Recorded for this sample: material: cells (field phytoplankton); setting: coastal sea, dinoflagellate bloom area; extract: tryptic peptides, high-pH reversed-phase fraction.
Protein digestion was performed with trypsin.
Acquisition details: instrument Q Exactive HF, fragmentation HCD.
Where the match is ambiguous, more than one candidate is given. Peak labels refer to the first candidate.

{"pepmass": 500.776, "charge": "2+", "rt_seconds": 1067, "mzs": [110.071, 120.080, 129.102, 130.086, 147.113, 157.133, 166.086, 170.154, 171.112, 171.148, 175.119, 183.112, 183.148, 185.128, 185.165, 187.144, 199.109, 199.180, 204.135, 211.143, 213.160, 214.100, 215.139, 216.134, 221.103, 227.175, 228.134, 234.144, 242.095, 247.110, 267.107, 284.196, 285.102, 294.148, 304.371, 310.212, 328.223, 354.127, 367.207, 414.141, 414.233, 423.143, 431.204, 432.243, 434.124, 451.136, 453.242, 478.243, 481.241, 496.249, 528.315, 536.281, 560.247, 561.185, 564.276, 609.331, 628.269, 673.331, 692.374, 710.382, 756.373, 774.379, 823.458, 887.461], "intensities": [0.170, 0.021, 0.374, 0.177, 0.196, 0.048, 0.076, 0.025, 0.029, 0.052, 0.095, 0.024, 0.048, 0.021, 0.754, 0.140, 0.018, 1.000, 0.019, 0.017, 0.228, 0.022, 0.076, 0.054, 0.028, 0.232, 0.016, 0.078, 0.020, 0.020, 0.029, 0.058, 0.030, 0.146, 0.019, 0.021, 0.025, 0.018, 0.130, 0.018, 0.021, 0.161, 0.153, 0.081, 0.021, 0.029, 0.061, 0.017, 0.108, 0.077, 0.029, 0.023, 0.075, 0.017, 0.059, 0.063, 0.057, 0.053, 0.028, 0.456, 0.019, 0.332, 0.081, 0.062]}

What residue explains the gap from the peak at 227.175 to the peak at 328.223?
Between the peaks lies a gap of 101.048, matching threonine (T), for which the residue mass is 101.048.

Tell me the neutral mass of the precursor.
999.537 Da, the result of (m/z minus 1.00728) times 2.

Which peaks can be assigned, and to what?
147.113 = y1 +K, 294.148 = y2 +M[+15.9949], 431.204 = y3 +H, 560.247 = y4 +E, 673.331 = y5 +L, 774.379 = y6 +T, 887.461 = y7 +I, 227.175 = b2 +II, 328.223 = b3 +T, 129.102 = y1-H2O, 130.086 = y1-NH3, 367.207 = y3-CH4SO, 496.249 = y4-CH4SO, 609.331 = y5-CH4SO, 710.382 = y6-CH4SO, 756.373 = y6-H2O, 310.212 = b3-H2O, 199.180 = a2, 414.141 = int EHM[+15.9949], 481.241 = int TLEH, 110.071 = immonium H

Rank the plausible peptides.
1. IITLEHM[+15.9949]K (confidence 90%)